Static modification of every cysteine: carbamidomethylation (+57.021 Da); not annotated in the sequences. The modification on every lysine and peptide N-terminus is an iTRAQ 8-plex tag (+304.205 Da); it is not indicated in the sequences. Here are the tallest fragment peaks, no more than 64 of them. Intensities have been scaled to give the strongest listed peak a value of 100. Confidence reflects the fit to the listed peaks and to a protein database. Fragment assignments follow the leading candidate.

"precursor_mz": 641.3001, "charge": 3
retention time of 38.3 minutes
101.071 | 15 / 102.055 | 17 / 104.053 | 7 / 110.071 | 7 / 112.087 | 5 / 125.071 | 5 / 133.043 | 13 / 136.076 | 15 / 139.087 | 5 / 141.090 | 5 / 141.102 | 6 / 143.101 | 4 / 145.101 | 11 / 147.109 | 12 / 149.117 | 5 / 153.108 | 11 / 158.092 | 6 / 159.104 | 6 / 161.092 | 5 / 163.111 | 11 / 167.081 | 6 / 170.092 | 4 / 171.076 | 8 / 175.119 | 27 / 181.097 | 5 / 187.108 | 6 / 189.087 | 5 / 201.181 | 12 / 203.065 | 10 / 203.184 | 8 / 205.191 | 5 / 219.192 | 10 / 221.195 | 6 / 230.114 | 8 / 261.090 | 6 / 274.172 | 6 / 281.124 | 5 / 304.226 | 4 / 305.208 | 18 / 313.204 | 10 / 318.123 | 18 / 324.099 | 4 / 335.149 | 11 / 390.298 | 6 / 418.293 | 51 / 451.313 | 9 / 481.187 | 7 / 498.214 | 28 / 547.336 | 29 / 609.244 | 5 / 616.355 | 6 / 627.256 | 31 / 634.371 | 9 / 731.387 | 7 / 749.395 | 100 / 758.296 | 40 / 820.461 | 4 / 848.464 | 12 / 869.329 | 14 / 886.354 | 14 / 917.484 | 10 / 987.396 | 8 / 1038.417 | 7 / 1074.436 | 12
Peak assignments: y1 +R at 175.119 | y2 +C at 335.149 | y3 +Y at 498.214 | y4 +E at 627.256 | y5 +M at 758.296 | y6 +Q at 886.354 | y7 +T at 987.396 | y8 +S at 1074.436 | b1 +L at 418.293 | b2 +E at 547.336 | b3 +S at 634.371 | b4 +D at 749.395 | b5 +V at 848.464 | y1-NH3 at 158.092 | y2-NH3 at 318.123 | y3-NH3 at 481.187 | y4-H2O at 609.244 | y6-NH3 at 869.329 | b3-H2O at 616.355 | b4-H2O at 731.387 | b6-H2O at 917.484 | a1 at 390.298 | int. ST-CO at 161.092 | int. ST-H2O at 171.076 | int. VS at 187.108 | int. ST at 189.087 | int. SD at 203.065 | int. TQ at 230.114 | int. ME at 261.090 | int. YC at 324.099 | imm Q at 101.071 | imm E at 102.055 | imm M at 104.053 | imm R-NH3 at 112.087 | imm C(cam) at 133.043 | imm Y at 136.076
ID: LESDVSTQMEYCR (0.99)
Calculated mass: 1920.8864 Da
Precursor error: -4.1 ppm
Intensity explained: 74%
Protein match: Fibrinogen beta chain (FGB, A0A452ENA3)
Location: 215-227
Organism: Capra hircus
Order taken from the database: none

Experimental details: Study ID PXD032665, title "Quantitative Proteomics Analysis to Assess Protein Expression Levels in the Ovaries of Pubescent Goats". Source organism: Capra hircus. Conditions of this sample: strain: Anhui white goat; material: ovary; itraq mix: prepubertal and pubertal ovaries. The digest was prepared with trypsin. Instrument of acquisition: Q Exactive HF.